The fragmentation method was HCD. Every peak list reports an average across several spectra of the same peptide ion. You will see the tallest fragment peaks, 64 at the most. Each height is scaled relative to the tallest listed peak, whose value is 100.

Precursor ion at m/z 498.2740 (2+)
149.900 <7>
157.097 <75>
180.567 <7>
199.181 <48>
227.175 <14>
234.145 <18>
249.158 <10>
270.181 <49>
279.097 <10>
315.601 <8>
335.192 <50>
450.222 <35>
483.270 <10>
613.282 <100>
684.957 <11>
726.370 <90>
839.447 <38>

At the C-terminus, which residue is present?
That is lysine (K).

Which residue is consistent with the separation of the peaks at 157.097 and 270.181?
Observed difference: 113.084. Matching residue: leucine or isoleucine (L/I). Residue mass: 113.084.

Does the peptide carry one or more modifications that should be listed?
Yes, specifically carbamylation on the N-terminus.

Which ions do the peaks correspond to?
y2+ +SK (234.145), y3+ +T (335.192), y4+ +D (450.222), y5+ +Y (613.282), y6+ +I (726.370), y7+ +L (839.447), b1+ +(carb)-L (157.097), b2+ +L (270.181), internal LI-CO (199.181), internal LI (227.175), internal YD (279.097)

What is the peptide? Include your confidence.
(carb)-LLIYDTSK - 99%

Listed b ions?
b1 and b2.

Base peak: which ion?
m/z 613.282: y5+, the last 5 residues (YDTSK), charge 1+.

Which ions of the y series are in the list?
y2, y3, y4, y5, y6 and y7.